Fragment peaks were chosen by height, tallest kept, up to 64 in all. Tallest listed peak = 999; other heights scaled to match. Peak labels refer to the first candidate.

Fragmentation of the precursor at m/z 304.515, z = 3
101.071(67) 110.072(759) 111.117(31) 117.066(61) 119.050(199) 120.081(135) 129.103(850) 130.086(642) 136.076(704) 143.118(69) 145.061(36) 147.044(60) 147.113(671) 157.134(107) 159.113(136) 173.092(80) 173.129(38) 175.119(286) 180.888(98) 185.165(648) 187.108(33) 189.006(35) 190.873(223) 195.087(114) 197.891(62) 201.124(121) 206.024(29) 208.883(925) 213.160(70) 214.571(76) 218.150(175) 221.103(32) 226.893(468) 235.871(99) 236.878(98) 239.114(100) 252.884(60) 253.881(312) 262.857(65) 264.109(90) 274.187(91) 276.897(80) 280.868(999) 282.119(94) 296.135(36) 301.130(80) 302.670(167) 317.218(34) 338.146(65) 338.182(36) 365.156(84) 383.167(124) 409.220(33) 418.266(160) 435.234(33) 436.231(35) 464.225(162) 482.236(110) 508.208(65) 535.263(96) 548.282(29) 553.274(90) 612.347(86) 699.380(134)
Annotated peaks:
147.113,y1 +K
218.150,y2 +A
317.218,y3 +V
159.113,y3^2
418.266,y4 +T
612.347,y6 +GH
699.380,y7 +S
213.160,b2 +LV
129.103,y1-H2O
130.086,y1-NH3
201.124,y2-NH3
185.165,a2
264.109,int SGH-H2O
282.119,int SGH
296.135,int GHT
338.182,int HTV
383.167,int SGHT
409.220,int HTVA
110.072,H immonium
Interpretation: LVSGHTVAK [firm]
Formula: C40H70N12O12 | Theoretical neutral mass: 910.5236 Da | Intensity explained: 42% | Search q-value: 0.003

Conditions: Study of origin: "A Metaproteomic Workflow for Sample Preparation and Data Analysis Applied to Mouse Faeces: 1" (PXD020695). Sample conditions: organism: mouse gut metagenome; material: faeces. Protease used: trypsin. Note that the data were acquired on Q Exactive HF with HCD fragmentation.